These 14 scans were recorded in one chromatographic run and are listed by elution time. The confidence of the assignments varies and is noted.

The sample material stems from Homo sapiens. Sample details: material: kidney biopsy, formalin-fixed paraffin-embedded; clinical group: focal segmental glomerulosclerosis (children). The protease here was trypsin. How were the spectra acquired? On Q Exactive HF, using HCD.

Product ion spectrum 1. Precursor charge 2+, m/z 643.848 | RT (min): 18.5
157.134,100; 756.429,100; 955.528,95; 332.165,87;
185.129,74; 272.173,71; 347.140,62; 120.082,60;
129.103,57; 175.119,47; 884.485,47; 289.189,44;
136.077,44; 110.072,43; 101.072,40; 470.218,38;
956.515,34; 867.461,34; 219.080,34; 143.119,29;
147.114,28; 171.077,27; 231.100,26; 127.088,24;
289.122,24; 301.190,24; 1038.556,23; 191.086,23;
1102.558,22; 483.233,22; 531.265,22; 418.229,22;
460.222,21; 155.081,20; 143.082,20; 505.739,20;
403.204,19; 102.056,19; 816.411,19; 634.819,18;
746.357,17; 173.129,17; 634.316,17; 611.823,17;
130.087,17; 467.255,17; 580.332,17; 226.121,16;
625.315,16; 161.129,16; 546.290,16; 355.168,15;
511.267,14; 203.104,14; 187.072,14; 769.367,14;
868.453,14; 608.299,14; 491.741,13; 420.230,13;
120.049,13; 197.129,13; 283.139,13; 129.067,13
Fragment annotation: 147.114 y1, 418.229 y3, 546.290 y4, 756.429 y6, 884.485 y7, 955.528 y8, 1102.558 y9, 185.129 b2, 332.165 b3, 403.204 b4, 531.265 b5, 129.103 y1-18, 130.087 y1-17, 867.461 y7-17, 1038.556 y9-64, 157.134 a2, 347.140 M(ox)AQ internal, 460.222 IM(ox)AQ internal, 101.072 imm Q
Candidate: AIM(ox)AQLPQE(me)QK (weak, 40%) / AIM(ox)AQLPQEQK(me) (very weak, 20%)

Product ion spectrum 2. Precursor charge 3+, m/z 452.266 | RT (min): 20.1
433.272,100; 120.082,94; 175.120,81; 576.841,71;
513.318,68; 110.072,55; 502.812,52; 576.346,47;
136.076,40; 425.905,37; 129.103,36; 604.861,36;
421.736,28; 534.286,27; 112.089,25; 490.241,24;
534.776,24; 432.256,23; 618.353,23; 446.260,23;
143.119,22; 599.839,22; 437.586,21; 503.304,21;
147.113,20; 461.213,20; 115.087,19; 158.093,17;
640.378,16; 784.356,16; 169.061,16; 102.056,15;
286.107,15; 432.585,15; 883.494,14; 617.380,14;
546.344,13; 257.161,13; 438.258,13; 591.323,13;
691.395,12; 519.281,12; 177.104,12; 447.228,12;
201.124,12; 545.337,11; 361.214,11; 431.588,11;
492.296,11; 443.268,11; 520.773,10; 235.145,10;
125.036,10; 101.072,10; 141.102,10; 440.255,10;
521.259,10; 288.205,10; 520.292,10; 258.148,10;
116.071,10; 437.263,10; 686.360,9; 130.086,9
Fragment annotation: 175.120 y1, 288.205 y2, 513.318 y4, 257.161 y4^2+, 433.272 y7^2+, 490.241 b4, 686.360 b6, 421.736 b7^2+, 534.286 b9^2+, 158.093 y1-17, 502.812 y8-17^2+, 576.346 y9-17^2+, 604.861 y10-17^2+, 169.061 b2-18, 102.056 a1, 446.260 p-18^3+, 101.072 imm Q, 120.082 imm F
Candidate: (fo)-TGFRPVRPQIR (moderate, 70%)

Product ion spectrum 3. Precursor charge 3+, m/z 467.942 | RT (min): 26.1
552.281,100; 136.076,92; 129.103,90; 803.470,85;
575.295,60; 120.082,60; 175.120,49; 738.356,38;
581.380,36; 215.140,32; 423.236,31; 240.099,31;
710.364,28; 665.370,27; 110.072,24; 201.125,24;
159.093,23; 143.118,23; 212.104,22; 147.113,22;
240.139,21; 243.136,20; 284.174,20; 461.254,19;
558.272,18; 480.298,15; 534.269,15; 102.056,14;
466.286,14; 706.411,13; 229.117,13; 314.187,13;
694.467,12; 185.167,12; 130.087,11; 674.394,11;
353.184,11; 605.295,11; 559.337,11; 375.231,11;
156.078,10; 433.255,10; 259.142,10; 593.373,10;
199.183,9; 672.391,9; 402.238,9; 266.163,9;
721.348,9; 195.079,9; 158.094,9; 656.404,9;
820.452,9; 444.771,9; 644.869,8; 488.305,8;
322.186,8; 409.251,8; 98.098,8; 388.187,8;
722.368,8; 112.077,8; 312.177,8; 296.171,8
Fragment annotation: 375.231 y3, 488.305 y4, 559.337 y5, 706.411 y6, 803.470 y7, 402.238 y7^2+, 466.286 y8^2+, 644.869 y11^2+, 243.136 b2, 215.140 a2, 102.056 imm E, 120.082 imm F
Candidate: IEVEKPFAIAK(me2)E (strong, 85%)
Elemental formula: C66H108N14O19 | Theoretical neutral mass: 1400.7915 Da | Share of listed intensity explained: 21% | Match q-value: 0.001 | Protein's organism: Homo sapiens

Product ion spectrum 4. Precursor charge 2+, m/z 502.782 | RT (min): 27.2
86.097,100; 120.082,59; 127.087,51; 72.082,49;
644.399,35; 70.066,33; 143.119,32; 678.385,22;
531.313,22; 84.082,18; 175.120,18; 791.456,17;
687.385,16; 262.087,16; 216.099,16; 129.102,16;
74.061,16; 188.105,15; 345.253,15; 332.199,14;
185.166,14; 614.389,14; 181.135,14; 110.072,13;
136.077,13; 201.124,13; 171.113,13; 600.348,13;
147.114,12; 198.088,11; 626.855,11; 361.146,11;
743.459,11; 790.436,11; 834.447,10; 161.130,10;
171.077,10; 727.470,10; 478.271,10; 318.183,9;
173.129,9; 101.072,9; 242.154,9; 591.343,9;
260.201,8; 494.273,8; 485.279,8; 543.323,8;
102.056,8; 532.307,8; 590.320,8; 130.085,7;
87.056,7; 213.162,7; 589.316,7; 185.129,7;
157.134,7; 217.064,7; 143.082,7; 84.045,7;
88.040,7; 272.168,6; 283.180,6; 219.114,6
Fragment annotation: none made
Candidate: unassigned

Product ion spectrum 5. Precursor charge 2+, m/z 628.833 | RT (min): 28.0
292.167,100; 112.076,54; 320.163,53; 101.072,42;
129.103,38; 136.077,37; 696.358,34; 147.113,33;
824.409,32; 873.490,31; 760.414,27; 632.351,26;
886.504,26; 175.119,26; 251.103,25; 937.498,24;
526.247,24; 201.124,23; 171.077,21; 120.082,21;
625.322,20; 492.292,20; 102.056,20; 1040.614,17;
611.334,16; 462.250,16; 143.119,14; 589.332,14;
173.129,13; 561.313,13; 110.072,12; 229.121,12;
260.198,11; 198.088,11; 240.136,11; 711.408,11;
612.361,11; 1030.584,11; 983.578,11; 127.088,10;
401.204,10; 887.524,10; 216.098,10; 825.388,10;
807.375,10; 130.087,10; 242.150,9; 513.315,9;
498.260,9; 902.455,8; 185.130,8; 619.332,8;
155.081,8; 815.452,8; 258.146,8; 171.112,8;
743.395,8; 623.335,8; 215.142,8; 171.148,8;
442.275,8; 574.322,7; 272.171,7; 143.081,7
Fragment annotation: 175.119 y1, 526.247 y4, 625.322 y5, 696.358 y6, 824.409 y7, 937.498 y8, 320.163 b2, 561.313 b4, 632.351 b5, 462.250 y4-64, 760.414 y7-64, 807.375 y7-17, 129.103 a1, 292.167 a2, 101.072 imm Q, 120.082 imm F, 136.077 imm Y
Candidate: K(fo)YLQAVGM(ox)FR (moderate, 75%)

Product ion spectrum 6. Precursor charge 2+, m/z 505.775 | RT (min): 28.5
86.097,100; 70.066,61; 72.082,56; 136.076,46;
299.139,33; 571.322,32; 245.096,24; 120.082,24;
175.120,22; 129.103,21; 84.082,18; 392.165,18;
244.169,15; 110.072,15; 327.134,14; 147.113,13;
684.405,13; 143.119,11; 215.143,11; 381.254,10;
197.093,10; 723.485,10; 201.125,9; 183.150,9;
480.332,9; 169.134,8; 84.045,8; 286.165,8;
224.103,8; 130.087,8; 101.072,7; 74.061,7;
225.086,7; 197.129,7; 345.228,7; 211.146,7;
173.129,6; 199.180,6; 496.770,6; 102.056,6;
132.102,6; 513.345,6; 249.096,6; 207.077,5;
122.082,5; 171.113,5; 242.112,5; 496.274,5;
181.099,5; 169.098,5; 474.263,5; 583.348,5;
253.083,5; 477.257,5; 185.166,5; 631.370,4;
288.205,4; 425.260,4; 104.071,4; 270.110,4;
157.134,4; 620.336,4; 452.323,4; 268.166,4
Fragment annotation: 175.120 y1, 288.205 y2, 345.228 y3, 474.263 y4, 571.322 y5, 286.165 y5^2+, 684.405 y6, 327.134 b2, 299.139 a2, 496.770 p-18^2+, 143.119 GL-28 internal, 171.113 GL internal, 183.150 LP-28 internal, 211.146 LP internal, 70.066 imm P, 84.045 imm E-18, 86.097 imm L/I, 102.056 imm E, 136.076 imm Y
Candidate: YYLPEGLR (very strong, 99%)
Elemental formula: C48H71N11O13 | Theoretical neutral mass: 1009.5233 Da | Share of listed intensity explained: 48% | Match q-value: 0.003 | Protein's organism: Homo sapiens

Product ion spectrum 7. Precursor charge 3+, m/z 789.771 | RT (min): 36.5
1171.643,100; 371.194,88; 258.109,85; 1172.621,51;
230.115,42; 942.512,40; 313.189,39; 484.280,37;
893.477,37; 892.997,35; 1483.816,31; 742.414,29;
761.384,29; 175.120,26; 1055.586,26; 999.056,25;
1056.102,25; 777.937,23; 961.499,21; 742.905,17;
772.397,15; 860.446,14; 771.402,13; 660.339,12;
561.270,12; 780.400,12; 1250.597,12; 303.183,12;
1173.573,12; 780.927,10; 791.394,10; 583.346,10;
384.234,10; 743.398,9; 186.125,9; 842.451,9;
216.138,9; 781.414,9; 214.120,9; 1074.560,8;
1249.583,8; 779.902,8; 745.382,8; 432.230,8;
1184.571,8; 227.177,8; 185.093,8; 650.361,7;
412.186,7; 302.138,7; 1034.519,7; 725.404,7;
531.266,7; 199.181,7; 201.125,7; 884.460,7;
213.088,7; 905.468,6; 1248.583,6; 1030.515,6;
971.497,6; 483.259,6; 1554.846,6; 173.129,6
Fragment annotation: 175.120 y1, 303.183 y2, 561.270 y4, 660.339 y5, 761.384 y6, 860.446 y7, 961.499 y8, 1171.643 y10, 650.361 y11^2+, 1483.816 y13, 742.414 y13^2+, 1554.846 y14, 777.937 y14^2+, 842.451 y15^2+, 942.512 y17^2+, 999.056 y18^2+, 1055.586 y19^2+, 258.109 b2, 371.194 b3, 484.280 b4, 583.346 b5, 884.460 b8, 230.115 a2, 173.129 VT-28 internal, 185.093 PS internal, 199.181 LL-28 internal, 201.125 VT internal, 227.177 LL internal, 302.138 TEA internal, 313.189 PSK internal
Candidate: (cam)-AELLVTEAPSKPITVTVEEQR (moderate, 70%)

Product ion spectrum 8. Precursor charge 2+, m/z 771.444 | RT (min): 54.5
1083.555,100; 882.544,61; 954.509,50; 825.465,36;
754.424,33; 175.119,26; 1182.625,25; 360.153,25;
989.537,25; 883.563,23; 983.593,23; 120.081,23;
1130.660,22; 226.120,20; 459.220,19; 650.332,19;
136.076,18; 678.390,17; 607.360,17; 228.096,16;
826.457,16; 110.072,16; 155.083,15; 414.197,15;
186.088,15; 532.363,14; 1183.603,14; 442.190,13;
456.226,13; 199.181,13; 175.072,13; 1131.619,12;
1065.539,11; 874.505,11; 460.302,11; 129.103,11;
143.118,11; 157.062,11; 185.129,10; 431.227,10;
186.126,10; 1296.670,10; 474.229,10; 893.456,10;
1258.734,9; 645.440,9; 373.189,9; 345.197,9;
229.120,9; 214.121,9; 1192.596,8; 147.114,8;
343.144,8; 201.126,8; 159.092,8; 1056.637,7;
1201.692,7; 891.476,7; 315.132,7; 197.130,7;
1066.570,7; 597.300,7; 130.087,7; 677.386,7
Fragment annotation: 175.119 y1, 882.544 y7, 983.593 y8, 1130.660 y9, 1201.692 y10, 678.390 y12^2+, 120.081 imm F
Candidate: VSPGAFTPLVK(fo)LER (strong, 85%)
Elemental formula: C71H116N18O20 | Theoretical neutral mass: 1540.8613 Da | Share of listed intensity explained: 17% | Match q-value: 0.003 | Protein's organism: Homo sapiens

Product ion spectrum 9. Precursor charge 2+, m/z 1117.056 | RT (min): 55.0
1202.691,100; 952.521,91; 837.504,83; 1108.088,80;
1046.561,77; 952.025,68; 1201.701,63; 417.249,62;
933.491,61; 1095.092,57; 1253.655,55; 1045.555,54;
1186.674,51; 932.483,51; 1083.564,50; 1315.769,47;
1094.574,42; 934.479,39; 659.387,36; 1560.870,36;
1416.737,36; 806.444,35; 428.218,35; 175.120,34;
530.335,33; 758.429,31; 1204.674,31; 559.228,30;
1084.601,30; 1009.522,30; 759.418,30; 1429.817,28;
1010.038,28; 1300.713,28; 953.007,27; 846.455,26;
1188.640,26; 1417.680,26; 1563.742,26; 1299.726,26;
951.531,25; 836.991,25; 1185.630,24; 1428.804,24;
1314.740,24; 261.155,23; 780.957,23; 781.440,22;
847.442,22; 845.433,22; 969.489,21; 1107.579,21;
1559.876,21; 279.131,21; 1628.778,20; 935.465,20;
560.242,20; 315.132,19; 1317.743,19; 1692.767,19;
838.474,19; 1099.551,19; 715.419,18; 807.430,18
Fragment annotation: 261.155 y2, 417.249 y3, 530.335 y4, 806.444 y6, 969.489 y7, 1083.564 y8, 1253.655 y10, 1416.737 y11, 1563.742 y12, 1692.767 y13, 428.218 b4
Candidate: IAQDLEM(ox)YGINYFEIK(fo)NK (strong, 85%)
Elemental formula: C101H153N23O32S | Theoretical neutral mass: 2232.0773 Da | Share of listed intensity explained: 17% | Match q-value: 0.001 | Protein's organism: Homo sapiens

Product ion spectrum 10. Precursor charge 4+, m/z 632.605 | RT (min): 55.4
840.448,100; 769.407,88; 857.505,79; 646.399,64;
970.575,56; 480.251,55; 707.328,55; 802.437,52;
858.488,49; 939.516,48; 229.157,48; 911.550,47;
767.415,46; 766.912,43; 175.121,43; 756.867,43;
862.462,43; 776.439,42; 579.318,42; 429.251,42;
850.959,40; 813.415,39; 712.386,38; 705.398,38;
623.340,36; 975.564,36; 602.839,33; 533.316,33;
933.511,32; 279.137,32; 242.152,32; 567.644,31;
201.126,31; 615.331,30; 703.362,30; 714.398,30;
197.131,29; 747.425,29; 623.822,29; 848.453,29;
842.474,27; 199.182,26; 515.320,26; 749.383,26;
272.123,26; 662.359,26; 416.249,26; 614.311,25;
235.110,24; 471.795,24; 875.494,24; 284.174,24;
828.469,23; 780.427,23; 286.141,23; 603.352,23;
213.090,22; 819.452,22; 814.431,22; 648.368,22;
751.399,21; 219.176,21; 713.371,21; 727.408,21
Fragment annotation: 284.174 y2, 615.331 y5, 712.386 y6, 769.407 y7, 840.448 y8, 939.516 y9, 662.359 y13^2+, 533.316 b4, 646.399 b5, 857.505 b7, 429.251 b7^2+, 970.575 b8, 602.839 b10^2+, 242.152 AIG internal, 286.141 IGD internal
Candidate: FQTK(me2)IPNIYAIGDVVAGPM(ox)LAHK (moderate, 75%) / FQTK(me2)IPNIYAIGDVVAGP(ox)MLAHK (very weak, 5%)
Protein's organism: Homo sapiens

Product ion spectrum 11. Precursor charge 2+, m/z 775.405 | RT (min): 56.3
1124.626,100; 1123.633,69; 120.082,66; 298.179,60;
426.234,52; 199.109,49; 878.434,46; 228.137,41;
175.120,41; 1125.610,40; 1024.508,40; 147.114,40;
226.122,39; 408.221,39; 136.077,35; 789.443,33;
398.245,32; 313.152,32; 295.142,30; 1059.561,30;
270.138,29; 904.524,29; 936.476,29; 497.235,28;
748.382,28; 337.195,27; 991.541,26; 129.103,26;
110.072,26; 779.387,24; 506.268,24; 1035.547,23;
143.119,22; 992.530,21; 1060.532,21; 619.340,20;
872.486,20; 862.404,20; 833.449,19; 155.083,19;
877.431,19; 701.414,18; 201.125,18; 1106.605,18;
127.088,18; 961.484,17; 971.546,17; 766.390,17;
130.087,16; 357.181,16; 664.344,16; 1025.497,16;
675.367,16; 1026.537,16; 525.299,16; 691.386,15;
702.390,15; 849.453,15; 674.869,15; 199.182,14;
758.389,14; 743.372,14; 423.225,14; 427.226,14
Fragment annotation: 175.120 y1, 619.340 y5, 789.443 y7, 936.476 y8, 1035.547 y9, 1106.605 y10, 199.109 b2, 357.181 b4, 872.486 y8-64, 497.235 b6-18, 1026.537 b11-18, 766.390 p-18^2+
Candidate: (fo)-VAASSAVM(ox)GLIETTR (strong, 85%)
Elemental formula: C64H112N18O24S | Theoretical neutral mass: 1548.7818 Da | Share of listed intensity explained: 17% | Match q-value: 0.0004 | Protein's organism: Homo sapiens

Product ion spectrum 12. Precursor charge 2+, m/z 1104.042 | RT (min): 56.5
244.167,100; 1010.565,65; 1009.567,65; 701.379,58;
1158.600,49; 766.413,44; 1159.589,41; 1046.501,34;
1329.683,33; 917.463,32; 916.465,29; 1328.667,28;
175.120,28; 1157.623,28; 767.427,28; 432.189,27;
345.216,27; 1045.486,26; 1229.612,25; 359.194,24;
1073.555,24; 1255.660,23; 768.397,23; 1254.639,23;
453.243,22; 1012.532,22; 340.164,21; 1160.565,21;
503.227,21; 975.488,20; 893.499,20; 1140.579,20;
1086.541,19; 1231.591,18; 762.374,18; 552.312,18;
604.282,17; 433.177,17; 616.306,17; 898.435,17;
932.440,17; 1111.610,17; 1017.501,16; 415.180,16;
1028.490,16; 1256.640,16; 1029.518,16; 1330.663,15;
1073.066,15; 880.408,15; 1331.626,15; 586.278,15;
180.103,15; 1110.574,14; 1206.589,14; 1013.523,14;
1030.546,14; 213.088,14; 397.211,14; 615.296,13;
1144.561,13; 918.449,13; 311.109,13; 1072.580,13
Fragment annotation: 175.120 y1, 701.379 y6, 916.465 y9, 1157.623 y12, 432.189 b4, 503.227 b5, 604.282 b6, 1012.532 y10-17, 1140.579 y12-17, 1331.626 b14-17, 917.463 y9 isotope
Candidate: (fo)-FGQAATM(ox)EGIGAIGGTPPAFNR (weak, 40%)

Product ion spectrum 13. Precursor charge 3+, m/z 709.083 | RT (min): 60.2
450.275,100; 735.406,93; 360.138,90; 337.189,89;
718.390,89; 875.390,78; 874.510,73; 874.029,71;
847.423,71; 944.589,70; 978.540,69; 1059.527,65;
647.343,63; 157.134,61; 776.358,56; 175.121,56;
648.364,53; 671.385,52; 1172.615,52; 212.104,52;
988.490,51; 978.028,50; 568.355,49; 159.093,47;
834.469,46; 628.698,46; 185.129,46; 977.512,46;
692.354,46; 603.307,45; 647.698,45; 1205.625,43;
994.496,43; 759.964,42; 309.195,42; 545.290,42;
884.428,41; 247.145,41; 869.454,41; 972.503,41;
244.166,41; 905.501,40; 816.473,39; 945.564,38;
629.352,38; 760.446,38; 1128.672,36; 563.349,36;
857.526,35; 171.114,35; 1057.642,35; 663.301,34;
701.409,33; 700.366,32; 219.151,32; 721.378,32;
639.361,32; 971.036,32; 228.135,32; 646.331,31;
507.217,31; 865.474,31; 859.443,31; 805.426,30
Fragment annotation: none made
Candidate: no reliable match

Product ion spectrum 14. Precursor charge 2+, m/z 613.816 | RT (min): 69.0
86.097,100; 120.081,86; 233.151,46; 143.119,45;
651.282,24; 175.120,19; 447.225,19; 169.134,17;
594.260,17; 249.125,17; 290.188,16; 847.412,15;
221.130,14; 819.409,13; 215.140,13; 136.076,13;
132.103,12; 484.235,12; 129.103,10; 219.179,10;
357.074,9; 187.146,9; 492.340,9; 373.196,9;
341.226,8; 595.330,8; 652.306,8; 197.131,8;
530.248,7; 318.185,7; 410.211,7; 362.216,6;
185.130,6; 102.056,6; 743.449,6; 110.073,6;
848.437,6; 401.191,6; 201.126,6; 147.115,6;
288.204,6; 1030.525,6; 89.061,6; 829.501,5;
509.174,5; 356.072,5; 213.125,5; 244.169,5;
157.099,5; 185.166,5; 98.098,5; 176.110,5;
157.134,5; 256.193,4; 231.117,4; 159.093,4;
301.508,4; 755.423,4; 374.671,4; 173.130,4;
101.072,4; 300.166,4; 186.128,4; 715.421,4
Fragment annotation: 132.103 y1, 233.151 y2, 318.185 b2, 447.225 b3, 594.260 b4, 651.282 b5, 847.412 b7, 215.140 y2-18, 300.166 b2-18, 143.119 a1, 290.188 a2, 819.409 a7, 169.134 PV-28 internal, 197.131 PV internal, 221.130 FT-28 internal, 249.125 FT internal, 401.191 M(ox)GPV internal, 86.097 imm L/I, 102.056 imm E, 120.081 imm F
Candidate: (cam)-IFEM(ox)GPVFTL (moderate, 70%)